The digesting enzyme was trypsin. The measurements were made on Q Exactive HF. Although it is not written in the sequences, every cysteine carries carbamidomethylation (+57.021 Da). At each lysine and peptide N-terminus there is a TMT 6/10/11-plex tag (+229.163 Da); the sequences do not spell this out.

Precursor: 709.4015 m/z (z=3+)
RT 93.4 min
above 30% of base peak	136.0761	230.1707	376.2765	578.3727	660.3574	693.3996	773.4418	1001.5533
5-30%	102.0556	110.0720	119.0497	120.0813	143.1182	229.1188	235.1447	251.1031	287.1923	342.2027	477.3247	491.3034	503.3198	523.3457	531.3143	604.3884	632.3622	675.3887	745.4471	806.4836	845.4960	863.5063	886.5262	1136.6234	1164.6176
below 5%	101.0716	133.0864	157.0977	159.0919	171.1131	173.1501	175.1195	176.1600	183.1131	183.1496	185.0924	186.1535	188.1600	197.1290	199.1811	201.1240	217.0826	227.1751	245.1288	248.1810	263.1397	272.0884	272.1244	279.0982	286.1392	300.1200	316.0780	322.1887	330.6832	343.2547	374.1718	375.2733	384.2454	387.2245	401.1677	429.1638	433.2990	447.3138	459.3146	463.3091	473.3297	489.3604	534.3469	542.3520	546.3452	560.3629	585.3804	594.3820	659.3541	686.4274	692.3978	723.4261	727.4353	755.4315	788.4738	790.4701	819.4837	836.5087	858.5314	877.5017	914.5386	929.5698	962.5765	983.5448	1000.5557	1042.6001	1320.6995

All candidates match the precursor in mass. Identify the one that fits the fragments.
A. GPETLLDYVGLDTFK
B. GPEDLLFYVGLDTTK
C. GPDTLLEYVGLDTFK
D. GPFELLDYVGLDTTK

The answer is D.

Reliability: high
Fragment annotation: 102.0556: imm E; 120.0813: imm F; 136.0761: imm Y; 143.1182: internal GL-CO; 157.0977: internal VG; 171.1131: internal GL; 199.1811: internal LL-CO; 201.1240: internal LD-CO; 217.0826: internal DT; 227.1751: internal LL; 229.1188: internal LD; 230.1707: cleaved tag; 235.1447: internal YV-CO; 245.1288: internal PF; 251.1031: internal DY-CO; 263.1397: internal YV; 279.0982: internal DY; 286.1392: internal GLD; 287.1923: b1; 342.2027: internal LLD; 374.1718: internal PFE; 376.2765: y1; 384.2454: b2; 459.3146: y2-H2O; 477.3247: y2; 503.3198: a3; 531.3143: b3; 560.3629: y3-H2O; 578.3727: y3; 632.3622: a4; 660.3574: b4; 675.3887: y4-H2O; 693.3996: y4; 745.4471: a5; 755.4315: b5-H2O; 773.4418: b5; 788.4738: y5-H2O; 806.4836: y5; 845.4960: y6-H2O; 858.5314: a6; 863.5063: y6; 886.5262: b6; 962.5765: y7; 983.5448: b7-H2O; 1001.5533: b7; 1136.6234: a8; 1164.6176: b8; 1320.6995: b10